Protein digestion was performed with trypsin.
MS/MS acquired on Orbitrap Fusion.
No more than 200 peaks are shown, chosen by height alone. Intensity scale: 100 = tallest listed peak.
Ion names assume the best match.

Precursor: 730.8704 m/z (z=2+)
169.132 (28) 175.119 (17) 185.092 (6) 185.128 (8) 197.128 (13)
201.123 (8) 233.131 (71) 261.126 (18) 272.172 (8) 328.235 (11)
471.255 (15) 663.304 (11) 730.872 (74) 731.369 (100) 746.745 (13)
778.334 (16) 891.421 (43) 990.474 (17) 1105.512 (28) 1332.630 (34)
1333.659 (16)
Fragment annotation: 175.119 (y1 +R) | 663.304 (y6) | 778.334 (y7 +D) | 891.421 (y8 +I) | 990.474 (y9 +V) | 1105.512 (y10 +D) | 1332.630 (y13 +GGI) | 471.255 (b5) | 730.872 (precursor^2) | 731.369 (precursor^2 13C)
Candidates, best first:
#1 KGGIDVIDNEASSR [high, 99%]
Calculated mass: 1459.7267 Da | Explained intensity: 64% | Bond coverage: 7 of 13